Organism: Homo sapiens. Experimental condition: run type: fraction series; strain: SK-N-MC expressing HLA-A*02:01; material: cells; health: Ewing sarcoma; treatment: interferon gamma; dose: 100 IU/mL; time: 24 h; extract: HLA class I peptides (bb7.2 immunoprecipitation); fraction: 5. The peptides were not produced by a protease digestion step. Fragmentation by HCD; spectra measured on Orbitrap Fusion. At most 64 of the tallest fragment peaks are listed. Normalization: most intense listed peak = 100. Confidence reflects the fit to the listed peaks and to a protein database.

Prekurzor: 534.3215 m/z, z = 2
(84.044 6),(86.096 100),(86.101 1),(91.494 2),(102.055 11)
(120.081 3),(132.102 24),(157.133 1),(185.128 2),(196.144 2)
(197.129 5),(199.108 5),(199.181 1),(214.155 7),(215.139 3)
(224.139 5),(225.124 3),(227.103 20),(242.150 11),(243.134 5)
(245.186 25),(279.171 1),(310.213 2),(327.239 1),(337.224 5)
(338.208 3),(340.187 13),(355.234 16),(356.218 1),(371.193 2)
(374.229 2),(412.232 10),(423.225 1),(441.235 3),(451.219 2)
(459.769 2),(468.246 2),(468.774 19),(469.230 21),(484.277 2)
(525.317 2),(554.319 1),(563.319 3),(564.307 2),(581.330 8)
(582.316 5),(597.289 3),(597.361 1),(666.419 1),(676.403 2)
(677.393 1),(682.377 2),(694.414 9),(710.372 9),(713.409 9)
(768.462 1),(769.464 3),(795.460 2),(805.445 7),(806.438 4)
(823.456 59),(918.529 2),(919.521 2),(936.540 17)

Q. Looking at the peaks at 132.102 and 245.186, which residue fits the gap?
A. The gap is 113.084, which matches leucine or isoleucine (L/I), residue mass 113.084.

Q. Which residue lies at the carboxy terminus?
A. Leucine or isoleucine, i.e. L/I.

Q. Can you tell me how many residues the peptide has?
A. 9 residues in total.

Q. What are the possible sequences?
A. QLIPELELL, 0.99

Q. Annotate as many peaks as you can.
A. 84.044 = immonium E-H2O, 86.096 = immonium L/I, 102.055 = immonium E, 132.102 = y1, 199.108 = internal-PE-CO, 214.155 = a2, 215.139 = internal-EL-CO, 224.139 = b2-H2O, 225.124 = b2-NH3, 227.103 = internal-PE, 242.150 = b2, 243.134 = internal-EL, 245.186 = y2, 327.239 = a3, 337.224 = b3-H2O, 338.208 = b3-NH3, 340.187 = internal-IPE, 355.234 = b3, 356.218 = y3-H2O, 374.229 = y3, 469.230 = internal-PELE, 525.317 = parent-H2O++, 563.319 = b5-H2O, 564.307 = b5-NH3, 581.330 = b5, 582.316 = internal-PELEL, 666.419 = a6, 676.403 = b6-H2O, 677.393 = b6-NH3, 694.414 = b6, 713.409 = y6, 795.460 = a7, 805.445 = b7-H2O, 823.456 = b7, 918.529 = b8-H2O, 919.521 = b8-NH3, 936.540 = b8

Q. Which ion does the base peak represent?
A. The m/z 86.096 peak is immonium L/I, meaning the immonium ion of leucine or isoleucine.

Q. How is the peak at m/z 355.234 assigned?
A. The peak at m/z 355.234 is b3: the first 3 residues (QLI), charge 1+.

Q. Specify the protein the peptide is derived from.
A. Double-strand-break repair protein rad21 homolog (RAD21, O60216), residues 514 to 522.

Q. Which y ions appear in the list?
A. y1, y2, y3 and y6.